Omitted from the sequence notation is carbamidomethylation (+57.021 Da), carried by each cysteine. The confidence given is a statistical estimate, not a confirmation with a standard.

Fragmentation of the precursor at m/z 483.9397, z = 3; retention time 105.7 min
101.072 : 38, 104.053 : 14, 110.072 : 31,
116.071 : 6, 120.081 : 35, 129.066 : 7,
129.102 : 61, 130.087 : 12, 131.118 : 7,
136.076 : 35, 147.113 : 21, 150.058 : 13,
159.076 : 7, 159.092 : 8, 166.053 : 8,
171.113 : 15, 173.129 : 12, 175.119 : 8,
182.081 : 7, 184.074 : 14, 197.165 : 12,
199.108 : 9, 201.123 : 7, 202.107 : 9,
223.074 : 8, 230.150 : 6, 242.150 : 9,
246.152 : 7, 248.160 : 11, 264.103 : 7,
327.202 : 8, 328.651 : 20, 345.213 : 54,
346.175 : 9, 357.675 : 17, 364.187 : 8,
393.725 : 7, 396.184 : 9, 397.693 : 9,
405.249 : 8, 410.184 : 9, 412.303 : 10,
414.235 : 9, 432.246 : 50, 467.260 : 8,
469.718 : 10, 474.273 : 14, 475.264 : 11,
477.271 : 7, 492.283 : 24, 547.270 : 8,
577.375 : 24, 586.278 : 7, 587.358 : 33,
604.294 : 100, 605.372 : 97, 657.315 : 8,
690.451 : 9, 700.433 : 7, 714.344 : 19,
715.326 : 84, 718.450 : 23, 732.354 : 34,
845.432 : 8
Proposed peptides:
* KLYSILQGDSPTK: 0.99
Formula: C65H108N16O21
Monoisotopic mass: 1448.7875 Da
Precursor error: +6.7 ppm
Backbone bonds with an ion: 10 of 12
Source protein: U2 snRNP-associated SURP motif-containing protein (U2SURP, O15042)
Measured neutral mass: 1448.797 Da
Assignments: 147.113: y1 +K; 248.160: y2 +T; 345.213: y3 +P; 432.246: y4 +S; 547.270: y5 +D; 604.294: y6 +G; 732.354: y7 +Q; 845.432: y8 +L; 405.249: b3 +KLY; 492.283: b4 +S; 605.372: b5 +I; 718.450: b6 +L; 129.102: y1-H2O; 130.087: y1-NH3; 230.150: y2-H2O; 116.071: y2-NH3^2+; 327.202: y3-H2O; 414.235: y4-H2O; 586.278: y6-H2O; 714.344: y7-H2O; 715.326: y7-NH3; 357.675: y7-H2O^2+; 474.273: b4-H2O; 587.358: b5-H2O; 700.433: b6-H2O; 577.375: a5; 690.451: a6; 171.113: int(PT-CO); 173.129: int(SI-CO); 199.108: int(PT); 201.123: int(SI); 242.150: int(LQ); 346.175: int(LYS-H2O); 364.187: int(LYS); 477.271: int(LYSI); 101.072: immonium Q; 136.076: immonium Y

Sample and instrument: Taxonomy: Homo sapiens. Sample details: material: glioblastoma cell line cells. The fragmentation method was HCD.